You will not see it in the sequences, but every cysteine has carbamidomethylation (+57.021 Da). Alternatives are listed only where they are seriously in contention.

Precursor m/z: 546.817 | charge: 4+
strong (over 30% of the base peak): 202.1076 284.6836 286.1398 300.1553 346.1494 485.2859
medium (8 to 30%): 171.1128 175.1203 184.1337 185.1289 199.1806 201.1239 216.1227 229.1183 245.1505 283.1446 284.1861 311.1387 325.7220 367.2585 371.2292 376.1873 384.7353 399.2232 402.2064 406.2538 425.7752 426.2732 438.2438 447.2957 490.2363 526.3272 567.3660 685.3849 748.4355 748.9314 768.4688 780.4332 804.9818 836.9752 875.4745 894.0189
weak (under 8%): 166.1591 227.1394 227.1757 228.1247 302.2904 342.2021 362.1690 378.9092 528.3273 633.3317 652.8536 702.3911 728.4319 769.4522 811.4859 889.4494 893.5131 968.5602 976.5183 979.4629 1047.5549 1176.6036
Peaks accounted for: 175.1203 [y1 +R]; 875.4745 [y7]; 438.2438 [y7++]; 976.5183 [y8 +T]; 1047.5549 [y9 +A]; 1176.6036 [y10 +E]; 652.8536 [y11++ +K]; 702.3911 [y12++ +V]; 780.4332 [y14++ +GV]; 836.9752 [y15++ +I]; 893.5131 [y16++ +I]; 171.1128 [b2 +LG]; 286.1398 [b3 +D]; 399.2232 [b4 +I]; 748.4355 [y14-CH4SO++]; 371.2292 [a4]; 342.2021 [internal-DII]; 748.9314 [y14-CH4SO++ iso1]; 894.0189 [y16++ iso1]
Candidate peptides:
* LGDIIIGVVKEATPNM[+15.9949]LTKR - 99%
Modifications: oxidation on M16
Chemical formula: C96H170N26O29S
Calculated mass: 2183.2348 Da
Bond coverage: 12 of 19
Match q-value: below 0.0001
Source protein: 50S ribosomal protein L14 (rpl14, D1J742)
Protein positions: 34-53
Species: Ectocarpus siliculosus
Residues the ladder does not order: L1-G2, G7-V8, P14-K19

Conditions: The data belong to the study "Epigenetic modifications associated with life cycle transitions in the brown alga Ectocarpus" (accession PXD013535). Sample organism: Ectocarpus siliculosus. The study surveys histone post-translational modifications in the brown alga Ectocarpus by mass spectrometry of gel-purified histones. It combines this census with ChIP-seq and RNA-seq of sporophyte and gametophyte generations to relate histone marks to generation-biased gene expression. The deposited runs are identification runs. Conditions of this sample: strain: Ec32; material: histones from isolated nuclei; extract: acid-extracted histones, SDS-PAGE gel band, protease digest. Peptides were generated by digestion with trypsin. Data were collected with HCD fragmentation on Q Exactive HF-X.